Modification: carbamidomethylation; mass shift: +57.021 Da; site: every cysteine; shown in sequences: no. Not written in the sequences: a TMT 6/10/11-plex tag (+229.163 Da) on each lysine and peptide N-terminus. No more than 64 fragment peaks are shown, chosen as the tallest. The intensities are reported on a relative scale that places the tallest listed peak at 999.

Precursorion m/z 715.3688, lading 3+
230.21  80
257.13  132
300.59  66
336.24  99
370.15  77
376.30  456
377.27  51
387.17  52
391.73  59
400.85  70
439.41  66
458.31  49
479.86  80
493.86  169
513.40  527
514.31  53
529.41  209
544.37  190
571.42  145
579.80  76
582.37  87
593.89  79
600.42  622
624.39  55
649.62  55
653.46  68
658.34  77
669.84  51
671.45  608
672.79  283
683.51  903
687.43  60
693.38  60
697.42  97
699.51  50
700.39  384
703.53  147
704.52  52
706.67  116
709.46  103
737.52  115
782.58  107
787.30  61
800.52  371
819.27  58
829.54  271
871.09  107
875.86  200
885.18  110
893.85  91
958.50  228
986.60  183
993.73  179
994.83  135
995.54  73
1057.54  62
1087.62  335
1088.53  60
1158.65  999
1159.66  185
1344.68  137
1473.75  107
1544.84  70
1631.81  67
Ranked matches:
1) DLLEEEEAWEASHK 0.99
Modified residues: only the fixed ones
Calculated mass: 2143.0839 Da
Share of listed intensity explained: 74%
Bond coverage: 12 of 13
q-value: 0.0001
Organism: Homo sapiens
Residues the ladder does not order: D1-L2
Fragment ions:
y2²⁺ 257.13
y4²⁺ 336.24
y1 376.30
y1 13C 377.27
y5²⁺ 400.85
y9³⁺ 439.41
b2 458.31
b6²⁺ 479.86
y6²⁺ 493.86
y2 513.40
y2 13C 514.31
y7²⁺ 529.41
b7²⁺ 544.37
b3 571.42
b8²⁺ 579.80
y3-H2O 582.37
y8²⁺ 593.89
y3 600.42
y4-H2O 653.46
y9²⁺ 658.34
y4 671.45
b9²⁺ 672.79
b4 700.39
parent-H2O³⁺ 709.46
b10²⁺ 737.52
y5-H2O 782.58
y11²⁺ 787.30
y5 800.52
b5 829.54
b13²⁺ 885.18
b6 958.50
y6 986.60
y7 1057.54
b7 1087.62
b7 13C 1088.53
b8 1158.65
b8 13C 1159.66
b9 1344.68
b10 1473.75
b11 1544.84
b12 1631.81

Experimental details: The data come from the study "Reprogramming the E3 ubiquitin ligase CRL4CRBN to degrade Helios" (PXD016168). This sample is of Homo sapiens origin. The sample: run type: fraction series; strain: Jurkat; material: cells; health: T-cell acute lymphoblastic leukemia cell line; time: 4 hours; tmt channels: vehicle (DMSO) x3, ALV1 1 µM, ALV2 1 µM; fraction: 14. The digest was prepared with trypsin. Precursors were fragmented using CID; instrument: Orbitrap Fusion Lumos. MS2 resolution: low (0.5 m/z tolerance).